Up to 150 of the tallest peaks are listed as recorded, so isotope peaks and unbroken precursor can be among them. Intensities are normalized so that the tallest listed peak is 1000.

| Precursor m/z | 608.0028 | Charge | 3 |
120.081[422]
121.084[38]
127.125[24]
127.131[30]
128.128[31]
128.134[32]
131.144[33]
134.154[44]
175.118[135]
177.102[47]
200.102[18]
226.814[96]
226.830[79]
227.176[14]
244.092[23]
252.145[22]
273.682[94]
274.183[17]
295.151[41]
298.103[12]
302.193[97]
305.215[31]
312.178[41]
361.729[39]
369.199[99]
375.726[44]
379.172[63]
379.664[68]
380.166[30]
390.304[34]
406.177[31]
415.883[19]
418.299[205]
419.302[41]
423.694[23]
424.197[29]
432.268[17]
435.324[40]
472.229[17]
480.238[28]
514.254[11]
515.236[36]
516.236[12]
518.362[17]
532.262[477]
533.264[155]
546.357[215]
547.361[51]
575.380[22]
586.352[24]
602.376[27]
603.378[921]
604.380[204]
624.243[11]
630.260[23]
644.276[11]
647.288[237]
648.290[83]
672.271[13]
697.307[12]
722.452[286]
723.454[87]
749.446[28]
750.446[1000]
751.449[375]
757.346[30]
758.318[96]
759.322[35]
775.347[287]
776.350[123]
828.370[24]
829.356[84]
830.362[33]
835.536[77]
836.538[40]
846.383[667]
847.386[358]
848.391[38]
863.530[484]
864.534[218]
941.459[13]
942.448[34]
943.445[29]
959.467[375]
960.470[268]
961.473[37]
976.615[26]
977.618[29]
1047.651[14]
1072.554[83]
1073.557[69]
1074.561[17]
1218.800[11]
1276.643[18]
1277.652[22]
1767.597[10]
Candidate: [+304.2071]-LQGFIIAQDYGHR
How sure: very high
Molecular formula: C77[13C]7H129N21[15N]2O22
Calculated mass: 1820.9858 Da
Error: +0.4 ppm
Fragment assignments:
* 120.081 = imm F
* 121.084 = imm F M+1
* 127.125 = reporter ion
* 127.131 = reporter ion
* 128.128 = reporter ion
* 128.134 = reporter ion
* 131.144 = reporter ion
* 134.154 = reporter ion
* 175.118 = y1
* 200.102 = internal AQ
* 227.176 = internal II
* 244.092 = internal QD
* 295.151 = y2-NH3
* 305.215 = intact tag
* 312.178 = y2
* 369.199 = y3
* 379.172 = y6-H2O^2
* 379.664 = y6-NH3^2
* 380.166 = y6-NH3^2 M+1
* 390.304 = a1
* 418.299 = b1
* 419.302 = b1 M+1
* 423.694 = y7^2
* 480.238 = y8^2
* 514.254 = y4-H2O
* 515.236 = y4-NH3
* 516.236 = y4-NH3 M+1
* 518.362 = a2
* 532.262 = y4
* 533.264 = y4 M+1
* 546.357 = b2
* 547.361 = b2 M+1
* 575.380 = a3
* 586.352 = b3-NH3
* 603.378 = b3
* 604.380 = b3 M+1
* 630.260 = y5-NH3
* 647.288 = y5
* 648.290 = y5 M+1
* 722.452 = a4
* 723.454 = a4 M+1
* 750.446 = b4
* 751.449 = b4 M+1
* 758.318 = y6-NH3
* 759.322 = y6-NH3 M+1
* 775.347 = y6
* 776.350 = y6 M+1
* 828.370 = y7-H2O
* 829.356 = y7-NH3
* 830.362 = y7-NH3 M+1
* 835.536 = a5
* 836.538 = a5 M+1
* 846.383 = y7
* 847.386 = y7 M+1
* 848.391 = y7 M+2
* 863.530 = b5
* 864.534 = b5 M+1
* 941.459 = y8-H2O
* 942.448 = y8-NH3
* 943.445 = y8-NH3 M+1
* 959.467 = y8
* 960.470 = y8 M+1
* 961.473 = y8 M+2
* 976.615 = b6
* 977.618 = b6 M+1
* 1047.651 = b7
* 1072.554 = y9
* 1073.557 = y9 M+1
* 1074.561 = y9 M+2
* 1276.643 = y11
* 1277.652 = y11 M+1

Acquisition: Proteolysis was carried out with trypsin. Instrument | Orbitrap Fusion Lumos.